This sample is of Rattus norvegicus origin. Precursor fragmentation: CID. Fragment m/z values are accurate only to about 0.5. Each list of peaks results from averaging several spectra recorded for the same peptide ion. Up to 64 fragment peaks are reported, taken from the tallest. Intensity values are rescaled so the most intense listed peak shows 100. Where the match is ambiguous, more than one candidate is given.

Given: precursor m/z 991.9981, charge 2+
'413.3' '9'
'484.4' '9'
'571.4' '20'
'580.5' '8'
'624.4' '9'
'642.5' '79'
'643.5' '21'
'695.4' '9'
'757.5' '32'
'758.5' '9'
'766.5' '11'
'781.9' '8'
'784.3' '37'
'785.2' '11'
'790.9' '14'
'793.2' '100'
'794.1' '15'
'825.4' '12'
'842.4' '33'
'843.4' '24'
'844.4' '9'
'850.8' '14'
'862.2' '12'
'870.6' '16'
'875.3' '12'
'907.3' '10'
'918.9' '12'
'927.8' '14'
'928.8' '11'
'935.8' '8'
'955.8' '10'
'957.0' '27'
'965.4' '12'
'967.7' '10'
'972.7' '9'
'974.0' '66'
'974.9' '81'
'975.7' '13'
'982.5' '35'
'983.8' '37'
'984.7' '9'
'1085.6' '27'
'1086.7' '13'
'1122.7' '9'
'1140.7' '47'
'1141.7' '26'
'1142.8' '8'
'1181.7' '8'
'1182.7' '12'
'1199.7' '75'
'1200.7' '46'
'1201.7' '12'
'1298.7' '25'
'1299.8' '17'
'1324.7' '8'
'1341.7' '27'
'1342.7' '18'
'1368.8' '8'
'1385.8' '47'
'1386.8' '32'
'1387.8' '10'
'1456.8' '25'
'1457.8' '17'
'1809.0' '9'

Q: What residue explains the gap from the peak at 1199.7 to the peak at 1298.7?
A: Gap: 99.0 | Match: valine (V) | Residue mass: 99.1

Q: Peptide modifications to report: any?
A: No, none to report.

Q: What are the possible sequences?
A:
* LGLDGAASVNTNLDASATHR (very strong)

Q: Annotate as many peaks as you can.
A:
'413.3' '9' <y3>
'484.4' '9' <y4>
'571.4' '20' <y5>
'580.5' '8' <b7-18>
'624.4' '9' <y6-18>
'642.5' '79' <y6>
'643.5' '21' <y6 13C>
'695.4' '9' <none>
'757.5' '32' <y7>
'758.5' '9' <y7 13C>
'766.5' '11' <b9-18>
'781.9' '8' <none>
'784.3' '37' <none>
'785.2' '11' <none>
'790.9' '14' <none>
'793.2' '100' <y16^2+>
'794.1' '15' <none>
'825.4' '12' <none>
'842.4' '33' <none>
'843.4' '24' <none>
'844.4' '9' <none>
'850.8' '14' <none>
'862.2' '12' <none>
'870.6' '16' <y8>
'875.3' '12' <none>
'907.3' '10' <y18^2+>
'918.9' '12' <none>
'927.8' '14' <none>
'928.8' '11' <none>
'935.8' '8' <y19^2+>
'955.8' '10' <none>
'957.0' '27' <none>
'965.4' '12' <none>
'967.7' '10' <none>
'972.7' '9' <none>
'974.0' '66' <none>
'974.9' '81' <none>
'975.7' '13' <none>
'982.5' '35' <none>
'983.8' '37' <none>
'984.7' '9' <none>
'1085.6' '27' <y10>
'1086.7' '13' <y10 13C>
'1122.7' '9' <none>
'1140.7' '47' <none>
'1141.7' '26' <none>
'1142.8' '8' <none>
'1181.7' '8' <y11-18>
'1182.7' '12' <y11-17>
'1199.7' '75' <y11>
'1200.7' '46' <y11 13C>
'1201.7' '12' <none>
'1298.7' '25' <y12>
'1299.8' '17' <y12 13C>
'1324.7' '8' <b14-17>
'1341.7' '27' <b14>
'1342.7' '18' <b14 13C>
'1368.8' '8' <y13-17>
'1385.8' '47' <y13>
'1386.8' '32' <y13 13C>
'1387.8' '10' <none>
'1456.8' '25' <y14>
'1457.8' '17' <y14 13C>
'1809.0' '9' <b19>

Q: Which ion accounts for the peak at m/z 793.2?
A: The ion y16^2+ gives the peak at m/z 793.2; it corresponds to the last 16 residues (GAASVNTNLDASATHR), charge 2+.

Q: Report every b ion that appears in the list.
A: b14 and b19.

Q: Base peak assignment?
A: m/z: 793.2 | Ion: y16^2+ | Description: the last 16 residues (GAASVNTNLDASATHR), charge 2+

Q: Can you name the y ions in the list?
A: y3, y4, y5, y6, y7, y8, y10, y11, y12, y13, y14, y16, y18 and y19.